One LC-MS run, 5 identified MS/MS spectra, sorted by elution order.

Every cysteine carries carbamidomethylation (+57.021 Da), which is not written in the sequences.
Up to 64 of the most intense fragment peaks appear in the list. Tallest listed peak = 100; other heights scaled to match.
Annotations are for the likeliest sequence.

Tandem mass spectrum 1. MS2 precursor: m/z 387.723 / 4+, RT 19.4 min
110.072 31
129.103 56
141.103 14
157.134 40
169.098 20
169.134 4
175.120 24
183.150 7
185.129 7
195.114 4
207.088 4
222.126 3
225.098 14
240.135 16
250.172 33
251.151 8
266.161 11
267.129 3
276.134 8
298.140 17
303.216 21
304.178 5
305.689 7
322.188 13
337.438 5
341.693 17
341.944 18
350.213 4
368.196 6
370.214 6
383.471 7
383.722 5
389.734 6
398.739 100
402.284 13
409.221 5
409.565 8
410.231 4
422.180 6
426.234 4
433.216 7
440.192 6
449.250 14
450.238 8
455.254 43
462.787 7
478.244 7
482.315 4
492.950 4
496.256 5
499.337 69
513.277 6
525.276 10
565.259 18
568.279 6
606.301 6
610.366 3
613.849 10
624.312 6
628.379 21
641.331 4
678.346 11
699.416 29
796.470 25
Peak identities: y1 175.120 | y2 303.216 | y3 402.284 | y4 499.337 | y4²⁺ 250.172 | y5 628.379 | y6 699.416 | y6²⁺ 350.213 | y7 796.470 | y7²⁺ 398.739 | y7³⁺ 266.161 | y8²⁺ 462.787 | y11²⁺ 613.849 | y11³⁺ 409.565 | y12³⁺ 455.254 | y12⁴⁺ 341.693 | y13³⁺ 492.950 | b2 185.129 | b3 322.188 | b4 409.221 | b5 496.256 | b6 624.312 | b10²⁺ 525.276 | y4-NH3 482.315 | y5-H2O 610.366 | y5-H2O²⁺ 305.689 | y7-H2O²⁺ 389.734 | b3-H2O 304.178 | b5-H2O 478.244 | b6-H2O 606.301 | b7-NH3²⁺ 368.196 | a2 157.134 | prec-NH3⁴⁺ 383.471 | PA-CO internal 141.103 | PA internal 169.098 | HS-H2O internal 207.088 | HS internal 225.098 | LH internal 251.151 | PAE internal 298.140 | KPAE internal 426.234 | HSSQ internal 440.192 | H immonium 110.072 | y12⁴⁺ iso1 341.944 | prec-NH3⁴⁺ iso1 383.722
Peptide: ALHSSQKPAEPVKR
Confidence: 99%
Protein's organism: Homo sapiens; Residues whose order the peaks leave open: none

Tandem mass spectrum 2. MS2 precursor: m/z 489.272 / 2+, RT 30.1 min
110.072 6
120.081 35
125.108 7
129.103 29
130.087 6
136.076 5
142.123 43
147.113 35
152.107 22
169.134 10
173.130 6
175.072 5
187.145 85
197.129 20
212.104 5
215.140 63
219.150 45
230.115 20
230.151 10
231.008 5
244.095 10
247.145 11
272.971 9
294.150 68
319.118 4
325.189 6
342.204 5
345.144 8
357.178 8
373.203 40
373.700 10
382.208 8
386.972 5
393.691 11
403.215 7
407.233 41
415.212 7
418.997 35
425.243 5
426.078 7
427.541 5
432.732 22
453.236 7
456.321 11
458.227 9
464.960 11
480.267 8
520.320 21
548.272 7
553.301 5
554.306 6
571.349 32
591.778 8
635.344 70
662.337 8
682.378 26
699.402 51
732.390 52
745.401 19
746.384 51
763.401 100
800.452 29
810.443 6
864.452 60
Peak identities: y1 147.113 | y2 294.150 | y3 407.233 | y4 520.320 | y5 635.344 | y6 763.401 | y6²⁺ 382.208 | y7 864.452 | y7²⁺ 432.732 | b2 215.140 | b4 458.227 | y1-H2O 129.103 | y1-NH3 130.087 | y2-CH4SO 230.151 | y4-CH4SO 456.321 | y5-CH4SO 571.349 | y6-CH4SO 699.402 | y6-H2O 745.401 | y6-NH3 746.384 | y6-H2O²⁺ 373.203 | y7-CH4SO 800.452 | b2-H2O 197.129 | b3-H2O 325.189 | b5-H2O 553.301 | a2 187.145 | prec-H2O²⁺ 480.267 | TQ-H2O internal 212.104 | TQ internal 230.115 | QD internal 244.095 | DII internal 342.204 | TQD internal 345.144 | QDI internal 357.178
Peptide: LTQDIIM[+15.9949]K
Confidence: 99%
Protein's organism: Homo sapiens; Residues whose order the peaks leave open: none

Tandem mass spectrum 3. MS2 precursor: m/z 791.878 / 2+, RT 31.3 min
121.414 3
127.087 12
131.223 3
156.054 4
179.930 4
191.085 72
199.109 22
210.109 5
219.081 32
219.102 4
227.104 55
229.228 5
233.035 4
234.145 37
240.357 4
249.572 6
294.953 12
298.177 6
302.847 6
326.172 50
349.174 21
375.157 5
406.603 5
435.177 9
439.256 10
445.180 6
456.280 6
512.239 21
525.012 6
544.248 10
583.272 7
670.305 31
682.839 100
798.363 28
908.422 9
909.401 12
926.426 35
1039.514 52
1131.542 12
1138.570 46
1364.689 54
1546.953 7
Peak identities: y2 234.145 | y3 349.174 | y4 512.239 | y5 583.272 | y6 670.305 | y7 798.363 | y8 926.426 | y9 1039.514 | y10 1138.570 | y12 1364.689 | y12²⁺ 682.839 | b2 219.081 | b4 445.180 | b5 544.248 | y8-H2O 908.422 | y8-NH3 909.401 | a2 191.085 | PE-CO internal 199.109 | PE internal 227.104 | PEV internal 326.172 | PEVI internal 439.256
Peptide: M[+15.9949]APEVIQQSAYDSK
Confidence: 99%
Protein's organism: Homo sapiens; Residues whose order the peaks leave open: M1-A2, P3-E4, S13-K14

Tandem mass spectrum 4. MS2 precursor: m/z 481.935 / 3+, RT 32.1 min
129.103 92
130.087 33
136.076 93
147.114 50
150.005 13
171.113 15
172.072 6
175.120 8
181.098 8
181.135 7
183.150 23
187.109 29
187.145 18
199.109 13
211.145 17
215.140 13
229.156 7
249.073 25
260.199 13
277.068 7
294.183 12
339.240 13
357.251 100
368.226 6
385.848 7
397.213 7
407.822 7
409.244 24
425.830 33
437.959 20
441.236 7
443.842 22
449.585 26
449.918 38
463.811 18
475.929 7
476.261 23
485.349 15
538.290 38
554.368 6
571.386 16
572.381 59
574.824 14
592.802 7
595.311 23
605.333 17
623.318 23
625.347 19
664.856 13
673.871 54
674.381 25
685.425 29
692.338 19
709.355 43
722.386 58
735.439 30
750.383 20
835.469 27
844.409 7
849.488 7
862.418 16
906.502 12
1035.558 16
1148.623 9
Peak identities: y1 147.114 | y2 260.199 | y3 357.251 | y4 485.349 | y5 572.381 | y6 735.439 | y6²⁺ 368.226 | y7 849.488 | y8 906.502 | y9 1035.558 | y10 1148.623 | y10²⁺ 574.824 | y11²⁺ 625.347 | y12²⁺ 673.871 | y12³⁺ 449.585 | b4 409.244 | b5 538.290 | b6 595.311 | b7 709.355 | b11²⁺ 592.802 | y1-H2O 129.103 | y1-NH3 130.087 | y3-H2O 339.240 | y5-H2O 554.368 | b7-NH3 692.338 | prec-H2O³⁺ 475.929 | prec-NH3³⁺ 476.261 | PT-CO internal 171.113 | GN internal 172.072 | PT-H2O internal 181.098 | PL-CO internal 183.150 | TL-CO internal 187.145 | PT internal 199.109 | PL internal 211.145 | TL internal 215.140 | PTLE internal 441.236 | Y immonium 136.076 | y12³⁺ iso1 449.918
Peptide: PPTLEGNYSKPLK
Confidence: 99%
Protein's organism: Homo sapiens; Residues whose order the peaks leave open: none

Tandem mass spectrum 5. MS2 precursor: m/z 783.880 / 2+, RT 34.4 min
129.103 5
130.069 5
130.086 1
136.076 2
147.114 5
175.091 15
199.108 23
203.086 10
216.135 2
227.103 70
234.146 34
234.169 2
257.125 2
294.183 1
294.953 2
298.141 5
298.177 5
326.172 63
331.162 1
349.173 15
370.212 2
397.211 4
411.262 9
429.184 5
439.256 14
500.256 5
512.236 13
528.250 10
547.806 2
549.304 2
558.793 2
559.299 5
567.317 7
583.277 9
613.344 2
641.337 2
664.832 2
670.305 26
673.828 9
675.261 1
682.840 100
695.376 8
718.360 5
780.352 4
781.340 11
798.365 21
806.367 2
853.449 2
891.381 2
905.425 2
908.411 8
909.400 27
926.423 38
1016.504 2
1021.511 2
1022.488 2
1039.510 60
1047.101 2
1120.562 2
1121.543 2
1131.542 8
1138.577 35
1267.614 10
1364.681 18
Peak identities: y1 147.114 | y2 234.146 | y3 349.173 | y4 512.236 | y5 583.277 | y6 670.305 | y7 798.365 | y8 926.423 | y9 1039.510 | y10 1138.577 | y11 1267.614 | y12 1364.681 | y12²⁺ 682.840 | y13²⁺ 718.360 | b2 203.086 | b4 429.184 | b5 528.250 | b6 641.337 | y1-H2O 129.103 | y1-NH3 130.086 | y2-H2O 216.135 | y3-H2O 331.162 | y7-H2O 780.352 | y7-NH3 781.340 | y8-H2O 908.411 | y8-NH3 909.400 | y9-NH3 1022.488 | y10-H2O 1120.562 | y10-NH3 1121.543 | y12-H2O²⁺ 673.828 | a2 175.091 | a5 500.256 | a6 613.344 | PE-CO internal 199.108 | PE internal 227.103 | QQ internal 257.125 | APE internal 298.141 | PEV internal 326.172 | IQQ internal 370.212 | APEV internal 397.211 | PEVI internal 439.256 | PEVIQ internal 567.317 | PEVIQQ internal 695.376 | Y immonium 136.076
Peptide: MAPEVIQQSAYDSK
Confidence: 99%
Protein's organism: Homo sapiens; Residues whose order the peaks leave open: none

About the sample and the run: The sample analysed here came from Homo sapiens. Note that fragmentation was by HCD.